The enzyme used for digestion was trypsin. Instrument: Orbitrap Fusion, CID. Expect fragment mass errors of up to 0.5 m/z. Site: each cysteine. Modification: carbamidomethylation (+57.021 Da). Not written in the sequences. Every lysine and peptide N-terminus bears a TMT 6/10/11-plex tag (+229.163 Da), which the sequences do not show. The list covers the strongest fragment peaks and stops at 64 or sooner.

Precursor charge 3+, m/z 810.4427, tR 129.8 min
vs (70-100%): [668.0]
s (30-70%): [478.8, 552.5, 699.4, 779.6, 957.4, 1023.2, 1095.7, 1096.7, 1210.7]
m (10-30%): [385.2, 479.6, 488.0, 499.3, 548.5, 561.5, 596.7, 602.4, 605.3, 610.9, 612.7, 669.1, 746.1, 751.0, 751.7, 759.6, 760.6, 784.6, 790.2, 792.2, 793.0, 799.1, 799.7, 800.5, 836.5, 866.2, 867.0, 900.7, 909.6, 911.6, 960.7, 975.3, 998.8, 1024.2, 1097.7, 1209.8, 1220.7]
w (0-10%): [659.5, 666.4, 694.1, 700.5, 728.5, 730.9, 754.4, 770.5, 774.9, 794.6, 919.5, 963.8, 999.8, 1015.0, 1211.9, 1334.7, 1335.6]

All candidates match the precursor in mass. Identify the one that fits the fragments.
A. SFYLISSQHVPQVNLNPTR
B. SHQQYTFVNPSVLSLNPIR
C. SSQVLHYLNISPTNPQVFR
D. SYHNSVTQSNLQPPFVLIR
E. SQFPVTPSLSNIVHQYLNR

Option B.

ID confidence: 99%
Matched peaks:
- y3, 385.2
- b6++, 488.0
- y4, 499.3
- y10++, 548.5
- b7++, 561.5
- y11++, 605.3
- b8++, 610.9
- b9++, 668.0
- y6, 699.4
- y6 M+1, 700.5
- y13++, 728.5
- b11-H2O++, 751.0
- y7-H2O, 794.6
- b12-H2O++, 800.5
- b13++, 866.2
- b14-H2O++, 900.7
- b14++, 909.6
- y8, 911.6
- y9, 998.8
- y9 M+1, 999.8
- b16++, 1023.2
- y10, 1095.7
- y10 M+1, 1096.7
- y11, 1209.8
- b8, 1220.7
- b9, 1334.7
- b9 M+1, 1335.6